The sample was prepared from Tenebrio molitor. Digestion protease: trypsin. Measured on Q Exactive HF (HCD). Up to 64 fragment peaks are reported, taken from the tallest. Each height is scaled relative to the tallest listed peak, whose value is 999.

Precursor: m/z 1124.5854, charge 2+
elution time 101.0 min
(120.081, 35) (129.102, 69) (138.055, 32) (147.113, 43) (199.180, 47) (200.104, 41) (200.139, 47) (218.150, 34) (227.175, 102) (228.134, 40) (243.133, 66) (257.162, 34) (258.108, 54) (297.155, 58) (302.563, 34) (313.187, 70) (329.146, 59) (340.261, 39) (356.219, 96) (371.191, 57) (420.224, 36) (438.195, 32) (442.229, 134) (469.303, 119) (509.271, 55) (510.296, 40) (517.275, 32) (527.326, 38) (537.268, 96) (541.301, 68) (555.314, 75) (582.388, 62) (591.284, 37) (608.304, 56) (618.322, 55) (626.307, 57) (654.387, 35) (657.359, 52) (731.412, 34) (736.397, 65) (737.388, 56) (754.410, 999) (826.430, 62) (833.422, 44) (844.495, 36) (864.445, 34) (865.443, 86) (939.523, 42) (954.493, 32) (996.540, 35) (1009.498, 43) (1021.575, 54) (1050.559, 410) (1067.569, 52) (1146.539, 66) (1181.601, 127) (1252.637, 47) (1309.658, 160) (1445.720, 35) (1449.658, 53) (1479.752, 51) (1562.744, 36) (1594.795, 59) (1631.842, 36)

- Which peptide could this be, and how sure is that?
  IAQELVDGLGAMPAQPPENVAK (confidence 99%)

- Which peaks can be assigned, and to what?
  - 754.410: y7
- 1050.559: y10
- 1309.658: y13
- 442.229: b4
- 1181.601: y11
- 537.268: PPENV internal
- 865.443: y8-17
- 555.314: b5
- 313.187: b3
- 129.102: y1-18
- 243.133: EL internal
- 736.397: y7-18
- 826.430: b8
- 329.146: AQE internal
- 1594.795: y16
- 297.155: PAQ internal
- 371.191: QEL internal
- 737.388: y7-17
- 608.304: PPENVA internal
- 258.108: QE internal
- 1067.569: b11
- 657.359: y6
- 1479.752: y15
- 200.139: y2-18
- 1252.637: y12
- 147.113: y1
- 939.523: b9
- 200.104: AQ internal
- 228.134: GLG internal
- 654.387: b6
- 996.540: b10
- 218.150: y2

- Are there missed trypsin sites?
  No, none.

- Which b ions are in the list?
  b3, b4, b5, b6, b8, b9, b10 and b11.

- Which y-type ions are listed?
  y1, y2, y6, y7, y10, y11, y12, y13, y15 and y16.

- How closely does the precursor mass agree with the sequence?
  The m/z calculates to 1124.5857, so the error is -0.3 ppm.